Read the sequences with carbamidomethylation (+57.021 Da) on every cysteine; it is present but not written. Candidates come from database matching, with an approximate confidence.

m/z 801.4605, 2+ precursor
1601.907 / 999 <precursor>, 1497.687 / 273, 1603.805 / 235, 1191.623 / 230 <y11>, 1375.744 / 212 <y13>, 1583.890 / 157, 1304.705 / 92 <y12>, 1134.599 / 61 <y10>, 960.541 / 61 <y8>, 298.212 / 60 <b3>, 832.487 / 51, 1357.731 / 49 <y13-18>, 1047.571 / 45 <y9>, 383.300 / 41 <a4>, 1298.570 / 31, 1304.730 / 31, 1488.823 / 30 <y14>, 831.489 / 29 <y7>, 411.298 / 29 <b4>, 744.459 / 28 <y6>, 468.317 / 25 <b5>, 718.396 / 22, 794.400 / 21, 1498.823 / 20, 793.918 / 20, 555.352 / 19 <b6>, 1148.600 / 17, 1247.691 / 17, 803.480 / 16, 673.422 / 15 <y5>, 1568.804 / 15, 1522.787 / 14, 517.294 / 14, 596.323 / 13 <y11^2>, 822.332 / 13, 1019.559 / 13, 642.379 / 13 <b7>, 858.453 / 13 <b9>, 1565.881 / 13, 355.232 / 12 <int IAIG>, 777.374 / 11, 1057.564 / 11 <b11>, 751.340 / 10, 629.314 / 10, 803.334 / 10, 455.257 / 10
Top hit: LIAIGSSESAQK(hib)ALK, 90%
Mods: hydroxyisobutyrylation on K12 | Calculated monoisotopic mass: 1600.9036 Da | Mass error: +1.8 ppm | Matched intensity: 67% | Bond coverage: 11 of 14 | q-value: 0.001 | Source protein: N(G),N(G)-dimethylarginine dimethylaminohydrolase 1 (Ddah1, Q9CWS0) | Protein positions: 185-199 | Peptide ends: one end was not made by the enzyme

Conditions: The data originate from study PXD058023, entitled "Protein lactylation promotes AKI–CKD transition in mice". Organism(s): Mus musculus. Recorded for this sample: material: kidney. The peptides come from proteins digested with trypsin. The experiment used timsTOF Pro as its mass spectrometer. These are deconvoluted peaks, so an ion of higher charge, the precursor included, can appear at its 1+ m/z.